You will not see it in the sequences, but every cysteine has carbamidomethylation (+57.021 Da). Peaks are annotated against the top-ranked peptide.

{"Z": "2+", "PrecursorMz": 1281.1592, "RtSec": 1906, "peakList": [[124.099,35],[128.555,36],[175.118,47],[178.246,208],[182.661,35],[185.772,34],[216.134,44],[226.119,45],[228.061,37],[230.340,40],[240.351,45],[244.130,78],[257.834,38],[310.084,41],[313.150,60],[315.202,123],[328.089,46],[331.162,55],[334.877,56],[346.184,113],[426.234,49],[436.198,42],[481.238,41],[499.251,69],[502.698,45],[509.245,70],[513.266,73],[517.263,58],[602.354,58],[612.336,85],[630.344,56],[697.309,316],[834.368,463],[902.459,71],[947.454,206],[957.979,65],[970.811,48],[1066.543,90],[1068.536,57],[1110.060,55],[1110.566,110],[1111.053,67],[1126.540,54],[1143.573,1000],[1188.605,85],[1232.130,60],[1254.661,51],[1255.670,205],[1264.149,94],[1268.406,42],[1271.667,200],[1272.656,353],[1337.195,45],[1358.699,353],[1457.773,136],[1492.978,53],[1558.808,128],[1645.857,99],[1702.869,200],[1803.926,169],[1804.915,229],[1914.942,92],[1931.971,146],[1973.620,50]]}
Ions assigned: 175.12 -> y1 +R | 346.18 -> y3 +GN | 509.25 -> y4 +Y | 697.31 -> y6 +GM | 834.37 -> y7 +H | 947.45 -> y8 +I | 1143.57 -> y10 +PV | 1271.67 -> y11 +K | 1358.70 -> y12 +S | 1457.77 -> y13 +V | 1558.81 -> y14 +T | 1645.86 -> y15 +S | 1702.87 -> y16 +G | 1803.93 -> y17 +T | 902.46 -> y17(2+) | 1931.97 -> y18 +Q | 1066.54 -> y20(2+) +SI | 1110.06 -> y21(2+) +S | 244.13 -> b3 +VSG | 517.26 -> b6 +VSS | 630.34 -> b7 +I | 1126.54 -> y10-17 | 1254.66 -> y11-17 | 1914.94 -> y18-17 | 957.98 -> y18-17(2+) | 226.12 -> b3-18 | 499.25 -> b6-18 | 612.34 -> b7-18 | 216.13 -> a3 | 602.35 -> a7 | 1272.66 -> precursor-17(2+) | 315.20 -> internal-VSK | 331.16 -> internal-SGVS | 1110.57 -> y21(2+) iso1 | 1804.92 -> y17 iso1
Best match: VSGVSSIQTGSTVSKPVIHGMYGNR (confident, 99%)
Modified residues: none; Elemental formula: C109H181N33O36S; Matched intensity: 76%; Bonds covered: 19 of 24; Order taken from the database: V1-G3, P16-V17, G20-M21, G23-N24

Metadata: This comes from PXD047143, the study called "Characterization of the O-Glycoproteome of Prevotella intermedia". Sampled organism(s): Prevotella intermedia ATCC 25611 = DSM 20706. Recorded for this sample: strain: ATCC 25611. Enzyme used for proteolysis: trypsin. Measured on Orbitrap Fusion Lumos.